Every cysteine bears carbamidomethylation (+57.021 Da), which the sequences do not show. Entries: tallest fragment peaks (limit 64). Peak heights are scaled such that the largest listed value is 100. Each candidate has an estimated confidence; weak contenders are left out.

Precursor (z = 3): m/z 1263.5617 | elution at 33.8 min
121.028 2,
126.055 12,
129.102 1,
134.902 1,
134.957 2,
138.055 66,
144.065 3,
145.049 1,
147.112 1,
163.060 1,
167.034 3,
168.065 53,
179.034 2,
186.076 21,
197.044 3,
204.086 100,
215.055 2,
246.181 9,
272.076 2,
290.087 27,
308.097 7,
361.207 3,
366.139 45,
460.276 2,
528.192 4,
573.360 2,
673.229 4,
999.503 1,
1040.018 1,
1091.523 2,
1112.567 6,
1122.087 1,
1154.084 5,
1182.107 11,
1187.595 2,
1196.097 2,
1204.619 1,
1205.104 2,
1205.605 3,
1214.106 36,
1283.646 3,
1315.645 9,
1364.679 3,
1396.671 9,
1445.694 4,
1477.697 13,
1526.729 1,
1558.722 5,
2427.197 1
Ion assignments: 147.112 = y1; 246.181 = y2; 361.207 = y3; 460.276 = y4; 573.360 = y5; 129.102 = y1-H2O; 1187.595 = y11-NH3; 138.055 = ox HexNAc fragment; 144.065 = ox HexNAc fragment; 168.065 = ox HexNAc-2H2O; 186.076 = ox HexNAc-H2O; 204.086 = ox HexNAc; 290.087 = ox NeuGc-H2O; 308.097 = ox NeuGc; 366.139 = ox HexHexNAc; 528.192 = ox Hex2HexNAc; 1112.567 = Y0++; 1214.106 = Y1++; 1315.645 = Y2++; 1396.671 = Y3++; 1477.697 = Y4++; 1558.722 = Y5++; 2427.197 = Y1
Peptide: IN[+1564.5397]VSYTGERPSSNM[+15.9949]VIVDVK - 90%
Theoretical neutral mass: 3787.6603 Da | Cleavages seen: 5 of 19 | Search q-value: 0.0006 | Taxon: Mus musculus

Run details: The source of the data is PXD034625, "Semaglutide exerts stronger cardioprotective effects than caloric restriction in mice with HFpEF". Sample source (organism): Mus musculus. Aged female mice were fed a high-fat diet with angiotensin II infusion to model HFpEF, then treated with semaglutide, vehicle or pair feeding, and compared with chow controls. Left ventricle and plasma proteomes were measured. Sample details: material: blood plasma. Digestion of the proteins employed trypsin. The fragments were produced by HCD.